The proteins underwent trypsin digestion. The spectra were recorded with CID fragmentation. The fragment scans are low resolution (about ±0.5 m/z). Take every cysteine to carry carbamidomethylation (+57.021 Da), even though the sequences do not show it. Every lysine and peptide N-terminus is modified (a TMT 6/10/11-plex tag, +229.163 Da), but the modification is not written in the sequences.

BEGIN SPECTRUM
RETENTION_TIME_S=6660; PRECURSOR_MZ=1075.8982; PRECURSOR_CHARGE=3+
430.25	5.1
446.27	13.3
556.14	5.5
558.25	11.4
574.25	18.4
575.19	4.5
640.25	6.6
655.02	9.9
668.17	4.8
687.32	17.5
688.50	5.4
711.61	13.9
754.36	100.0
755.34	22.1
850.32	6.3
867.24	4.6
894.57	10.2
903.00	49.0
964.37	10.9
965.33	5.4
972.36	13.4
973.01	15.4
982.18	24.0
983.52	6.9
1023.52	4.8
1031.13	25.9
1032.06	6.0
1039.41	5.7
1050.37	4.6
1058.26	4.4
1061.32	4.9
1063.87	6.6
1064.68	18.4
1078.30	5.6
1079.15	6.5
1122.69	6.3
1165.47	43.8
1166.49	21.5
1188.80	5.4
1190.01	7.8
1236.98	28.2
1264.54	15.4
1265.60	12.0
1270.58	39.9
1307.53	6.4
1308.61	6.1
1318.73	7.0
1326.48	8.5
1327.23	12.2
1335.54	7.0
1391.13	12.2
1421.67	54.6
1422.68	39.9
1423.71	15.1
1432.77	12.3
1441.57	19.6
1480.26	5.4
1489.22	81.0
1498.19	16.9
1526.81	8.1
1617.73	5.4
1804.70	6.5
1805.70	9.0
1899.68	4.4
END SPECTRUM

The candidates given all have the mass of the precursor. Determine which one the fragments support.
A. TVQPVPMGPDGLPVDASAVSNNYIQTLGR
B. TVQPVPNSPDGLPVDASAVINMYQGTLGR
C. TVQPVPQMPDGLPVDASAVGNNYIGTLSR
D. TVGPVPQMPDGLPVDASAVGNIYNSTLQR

Which one? A, TVQPVPMGPDGLPVDASAVSNNYIQTLGR. The matched b and y ions number 24 for A, 10 for B, 10 for C and 13 for D.

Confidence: secure
Assigned peaks: 446.27 [y4]; 574.25 [y5]; 687.32 [y6]; 850.32 [y7]; 964.37 [y8]; 1165.47 [y10]; 1264.54 [y11]; 1335.54 [y12]; 668.17 [y12^2]; 1422.68 [y13]; 1804.70 [y17]; 903.00 [y17^2]; 1236.98 [y24^2]; 430.25 [b2]; 558.25 [b3]; 754.36 [b5]; 1039.41 [b8]; 1308.61 [b11]; 1421.67 [b12]; 1617.73 [b14]; 1031.13 [b19^2]; 1188.80 [b22^2]; 1270.58 [b23^2]; 1326.48 [b24^2]; 1391.13 [b25^2]; 1441.57 [b26^2]; 1498.19 [b27^2]; 556.14 [y5-H2O]; 972.36 [b18-H2O^2]; 1489.22 [b27-H2O^2]; 575.19 [y5 M+1]; 688.50 [y6 M+1]; 755.34 [b5 M+1]; 965.33 [y8 M+1]; 1166.49 [y10 M+1]; 1265.60 [y11 M+1]; 1423.71 [y13 M+1]; 1805.70 [y17 M+1]